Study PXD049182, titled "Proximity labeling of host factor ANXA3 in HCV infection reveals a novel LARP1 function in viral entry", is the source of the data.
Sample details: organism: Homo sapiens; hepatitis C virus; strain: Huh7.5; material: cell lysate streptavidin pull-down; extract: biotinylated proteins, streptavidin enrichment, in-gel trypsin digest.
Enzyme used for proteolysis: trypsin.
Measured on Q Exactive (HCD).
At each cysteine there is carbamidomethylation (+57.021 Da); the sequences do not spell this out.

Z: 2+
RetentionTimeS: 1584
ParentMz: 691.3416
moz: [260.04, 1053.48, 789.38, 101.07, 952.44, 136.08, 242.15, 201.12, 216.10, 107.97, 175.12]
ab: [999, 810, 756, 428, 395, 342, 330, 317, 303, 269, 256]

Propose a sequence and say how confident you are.
ISQTYQQQYGR[Label:13C(6)15N(4)]
P(correct): 0.99
Competing matches: n/a

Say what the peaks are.
y(2) (242.15) | y(6) (789.38) | y(7) (952.44) | y(8) (1053.48) | b(2) (201.12) | internal SQ (216.10) | Imm-Q (101.07) | Imm-Y (136.08)

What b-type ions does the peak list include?
b2.

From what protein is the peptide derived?
Annexin A4 (ANXA4, P09525, Homo sapiens), residues 124 to 134.